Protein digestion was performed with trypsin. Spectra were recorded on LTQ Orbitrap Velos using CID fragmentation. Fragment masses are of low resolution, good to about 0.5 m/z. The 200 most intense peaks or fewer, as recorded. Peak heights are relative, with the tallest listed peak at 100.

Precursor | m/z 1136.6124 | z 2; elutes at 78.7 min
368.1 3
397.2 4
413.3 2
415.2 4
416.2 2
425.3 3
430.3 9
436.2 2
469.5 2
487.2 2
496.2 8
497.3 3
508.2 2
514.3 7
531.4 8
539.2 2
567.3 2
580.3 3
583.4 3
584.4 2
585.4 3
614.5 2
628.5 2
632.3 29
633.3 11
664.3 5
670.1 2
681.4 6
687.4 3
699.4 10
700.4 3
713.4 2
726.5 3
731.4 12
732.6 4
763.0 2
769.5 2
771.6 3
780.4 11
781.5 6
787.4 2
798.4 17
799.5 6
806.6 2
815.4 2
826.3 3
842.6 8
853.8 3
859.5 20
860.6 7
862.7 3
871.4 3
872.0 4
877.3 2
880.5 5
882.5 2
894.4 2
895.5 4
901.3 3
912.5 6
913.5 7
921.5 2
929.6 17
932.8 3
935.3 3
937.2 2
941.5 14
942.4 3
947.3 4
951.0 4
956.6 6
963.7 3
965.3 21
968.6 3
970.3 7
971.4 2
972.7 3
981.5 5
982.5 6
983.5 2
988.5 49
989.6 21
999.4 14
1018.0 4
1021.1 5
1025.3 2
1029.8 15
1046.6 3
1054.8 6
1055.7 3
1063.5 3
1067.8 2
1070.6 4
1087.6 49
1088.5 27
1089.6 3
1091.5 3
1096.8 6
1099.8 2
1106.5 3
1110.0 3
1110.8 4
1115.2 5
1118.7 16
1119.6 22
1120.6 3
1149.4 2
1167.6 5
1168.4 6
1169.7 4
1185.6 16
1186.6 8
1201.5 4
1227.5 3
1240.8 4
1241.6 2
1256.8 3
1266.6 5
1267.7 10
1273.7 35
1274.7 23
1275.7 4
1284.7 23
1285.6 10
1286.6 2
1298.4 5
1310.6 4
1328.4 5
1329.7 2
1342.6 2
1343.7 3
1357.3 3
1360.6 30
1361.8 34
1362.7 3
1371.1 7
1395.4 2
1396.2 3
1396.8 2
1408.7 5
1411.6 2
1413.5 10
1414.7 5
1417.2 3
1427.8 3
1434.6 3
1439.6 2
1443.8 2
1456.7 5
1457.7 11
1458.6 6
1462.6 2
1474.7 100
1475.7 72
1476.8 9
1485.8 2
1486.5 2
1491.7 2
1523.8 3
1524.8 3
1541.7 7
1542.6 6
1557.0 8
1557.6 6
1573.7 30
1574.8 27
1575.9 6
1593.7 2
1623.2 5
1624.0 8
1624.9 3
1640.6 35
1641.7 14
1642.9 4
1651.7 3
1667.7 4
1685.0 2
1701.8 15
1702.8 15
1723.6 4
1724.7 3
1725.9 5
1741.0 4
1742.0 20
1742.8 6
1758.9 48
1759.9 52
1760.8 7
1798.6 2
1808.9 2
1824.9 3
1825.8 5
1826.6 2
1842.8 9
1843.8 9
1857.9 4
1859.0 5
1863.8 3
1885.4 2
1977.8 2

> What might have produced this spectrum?
TLEAVGQVNSWVEQVTTGLIK 99%

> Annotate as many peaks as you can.
1474.7 -> y13+, 1475.7 -> y13+ isotope, 1759.9 -> y16+ isotope, 1087.6 -> y10+, 988.5 -> y9+, 1758.9 -> y16+, 1273.7 -> y11+, 1640.6 -> b15+, 1360.6 -> y12+, 1573.7 -> y14+, 632.3 -> y6+, 1088.5 -> y10+ isotope, 1574.8 -> y14+ isotope, 1284.7 -> b12+, 1274.7 -> y11+ isotope, 989.6 -> y9+ isotope, 965.3 -> y18++, 859.5 -> y8+, 1742.0 -> b16+ or y16-NH3+, 798.4 -> b8+, 929.6 -> y17++, 1185.6 -> b11+, 1029.8 -> y19++, 1701.8 -> y15+, 1702.8 -> y15+ isotope, 999.4 -> b10+, 1641.7 -> b15+ isotope, 731.4 -> y7+, 1457.7 -> y13-NH3+, 780.4 -> b8-H2O+, 633.3 -> y6+ isotope, 699.4 -> b7+, 1285.6 -> b12+ isotope, 1843.8 -> b17+ isotope, 1842.8 -> b17+, 430.3 -> y4+, 531.4 -> y5+, 842.6 -> y15-H2O++ or y8-NH3+, 1186.6 -> b11+ isotope, 496.2 -> b5-H2O+, 1541.7 -> b14+, 860.6 -> y8+ isotope, 1542.6 -> b14+ isotope, 1458.6 -> y13-NH3+ isotope, 912.5 -> b9+, 799.5 -> b8+ isotope, 1859.0 -> y17+ isotope, 1266.6 -> b12-H2O+, 1456.7 -> y13-H2O+, 981.5 -> b10-H2O+, 1167.6 -> b11-H2O+, 895.5 -> b9-NH3+, 415.2 -> b4+, 397.2 -> b4-H2O+, 732.6 -> y7+ isotope, 1741.0 -> y16-H2O+, 1857.9 -> y17+, 1824.9 -> b17-H2O+, 497.3 -> b5-H2O+ isotope, 700.4 -> b7+ isotope, 1343.7 -> y12-NH3+, 413.3 -> y4-NH3+, 713.4 -> y7-H2O+, 894.4 -> b9-H2O+

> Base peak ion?
You are looking at y13+ at m/z 1474.7, which corresponds to the last 13 residues (NSWVEQVTTGLIK), charge 1+.